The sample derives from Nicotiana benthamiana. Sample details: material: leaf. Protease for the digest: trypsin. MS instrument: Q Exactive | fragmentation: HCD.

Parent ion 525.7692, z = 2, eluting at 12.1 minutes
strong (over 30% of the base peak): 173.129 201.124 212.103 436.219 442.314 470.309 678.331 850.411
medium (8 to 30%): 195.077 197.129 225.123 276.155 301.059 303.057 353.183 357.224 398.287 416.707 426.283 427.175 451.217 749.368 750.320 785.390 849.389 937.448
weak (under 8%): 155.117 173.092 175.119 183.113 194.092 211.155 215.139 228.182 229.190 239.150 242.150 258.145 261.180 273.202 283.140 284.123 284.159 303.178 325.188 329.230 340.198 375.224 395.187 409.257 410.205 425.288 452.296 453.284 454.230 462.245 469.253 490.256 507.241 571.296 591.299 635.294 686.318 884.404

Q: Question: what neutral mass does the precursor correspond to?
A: M = (m/z − 1.00728) × 2 = 1049.524 Da.

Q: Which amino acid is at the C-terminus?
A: Lysine, symbol K.

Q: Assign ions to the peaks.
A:
173.129: a2
183.113: b2-H2O
201.124: b2
258.145: y2-H2O
276.155: y2
284.159: b3-H2O
375.224: y3
416.707: y8-H2O 2+
490.256: y4
591.299: y5
678.331: y6
749.368: y7
850.411: y8
937.448: y9

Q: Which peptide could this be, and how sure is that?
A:
1. LSTASTDVEK, 99%

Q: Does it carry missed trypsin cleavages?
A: Missed sites: 0.

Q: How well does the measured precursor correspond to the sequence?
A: Error -0.2 ppm vs. calculated m/z 525.7693.

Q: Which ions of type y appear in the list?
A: y2, y3, y4, y5, y6, y7, y8 and y9.

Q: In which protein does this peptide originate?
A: ATP synthase subunit delta', mitochondrial (LOC104211762, A0A1U7VA76, Nicotiana sylvestris), residues 173 to 182; number of other genes with the same peptide: 3.